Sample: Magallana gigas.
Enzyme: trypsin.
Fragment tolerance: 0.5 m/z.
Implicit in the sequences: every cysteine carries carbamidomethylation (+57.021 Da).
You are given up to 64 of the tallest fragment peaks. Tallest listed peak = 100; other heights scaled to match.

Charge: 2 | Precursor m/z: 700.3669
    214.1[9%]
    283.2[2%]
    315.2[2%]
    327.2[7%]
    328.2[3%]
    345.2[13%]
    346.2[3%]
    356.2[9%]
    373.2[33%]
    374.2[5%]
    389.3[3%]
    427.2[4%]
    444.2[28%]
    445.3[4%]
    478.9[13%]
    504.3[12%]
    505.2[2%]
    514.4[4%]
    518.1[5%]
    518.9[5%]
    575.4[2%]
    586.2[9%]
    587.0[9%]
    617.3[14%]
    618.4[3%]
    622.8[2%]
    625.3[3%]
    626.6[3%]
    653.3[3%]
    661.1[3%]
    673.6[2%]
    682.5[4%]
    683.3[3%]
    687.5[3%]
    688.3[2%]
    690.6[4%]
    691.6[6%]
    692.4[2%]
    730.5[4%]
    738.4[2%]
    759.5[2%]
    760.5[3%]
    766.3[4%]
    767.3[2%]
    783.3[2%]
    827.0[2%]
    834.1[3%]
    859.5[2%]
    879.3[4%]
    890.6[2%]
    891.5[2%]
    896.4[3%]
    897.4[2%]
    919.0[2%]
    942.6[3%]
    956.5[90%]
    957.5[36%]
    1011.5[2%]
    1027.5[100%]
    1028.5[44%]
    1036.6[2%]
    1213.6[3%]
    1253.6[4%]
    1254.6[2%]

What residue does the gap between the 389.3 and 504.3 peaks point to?
The difference is 115.0, which corresponds to aspartate (D), residue mass 115.0.

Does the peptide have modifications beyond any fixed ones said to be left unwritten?
No reportable modification.

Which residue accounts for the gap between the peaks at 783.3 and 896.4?
For a gap of 113.1, the match is leucine or isoleucine (L/I), with residue mass 113.1.

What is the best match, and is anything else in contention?
WWAPEILDIEK
Conf.: firm, 99%
Other candidates: none found

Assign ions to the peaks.
389.3 y3
504.3 y4
617.3 y5
730.5 y6
859.5 y7
956.5 y8
478.9 y8^2+
1027.5 y9
514.4 y9^2+
1213.6 y10
373.2 b2
444.2 b3
783.3 b6
896.4 b7
1011.5 b8
1253.6 b10
345.2 a2
374.2 b2 M+1
445.3 b3 M+1
505.2 y4 M+1
618.4 y5 M+1
957.5 y8 M+1
1028.5 y9 M+1
1254.6 b10 M+1

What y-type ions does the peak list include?
y3, y4, y5, y6, y7, y8, y9 and y10.

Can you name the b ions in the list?
b2, b3, b6, b7, b8 and b10.

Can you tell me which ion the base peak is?
The ion y9 accounts for m/z 1027.5: the last 9 residues (APEILDIEK), charge 1+.